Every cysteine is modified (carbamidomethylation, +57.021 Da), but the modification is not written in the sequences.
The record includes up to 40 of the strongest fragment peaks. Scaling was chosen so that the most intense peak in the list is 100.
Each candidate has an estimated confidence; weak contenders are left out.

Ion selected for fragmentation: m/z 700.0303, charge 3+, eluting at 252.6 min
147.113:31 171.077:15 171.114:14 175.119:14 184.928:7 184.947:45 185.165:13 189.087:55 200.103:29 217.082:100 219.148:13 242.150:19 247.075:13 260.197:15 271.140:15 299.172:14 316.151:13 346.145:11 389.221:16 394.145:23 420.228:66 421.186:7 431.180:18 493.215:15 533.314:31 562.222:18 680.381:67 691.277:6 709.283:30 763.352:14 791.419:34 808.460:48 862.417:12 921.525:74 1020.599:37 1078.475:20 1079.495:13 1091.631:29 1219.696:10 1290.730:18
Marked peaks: 147.11 y1 +K, 260.20 y2 +L, 420.23 y3 +C, 533.31 y4 +L, 680.38 y5 +F, 921.53 y7 +LQ, 1020.60 y8 +V, 1091.63 y9 +A, 1219.70 y10 +Q, 1290.73 y11 +A, 217.08 b2 +SE, 316.15 b3 +V, 431.18 b4 +D, 562.22 b5 +M, 709.28 b6 +F, 1078.48 b10, 791.42 y6-17, 691.28 b6-18, 189.09 a2, 171.11 VA internal, 200.10 AQ internal, 242.15 LQ internal, 247.08 DM internal, 271.14 AQA internal, 299.17 VAQ internal, 346.15 VDM internal, 389.22 LQF internal, 394.15 DMF internal, 493.22 VDMF internal
Candidate: SEVDMFVAQAVLQFLCLK (secure)
PTMs: only the fixed ones
Calculated mass: 2097.0639 Da
Matched intensity: 81%
From protein: Golgi to ER traffic protein 4 homolog (GET4, Q7L5D6)
Organism: Homo sapiens
Precursor neutral mass: 2097.069 Da

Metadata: Sample species: Homo sapiens. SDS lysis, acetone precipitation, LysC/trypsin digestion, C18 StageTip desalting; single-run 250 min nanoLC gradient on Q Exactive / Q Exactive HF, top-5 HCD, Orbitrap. Sample conditions: material: high-grade serous ovarian tumour tissue; clinical group: high-grade serous ovarian cancer. Digestion protease: trypsin. Precursors were fragmented using HCD.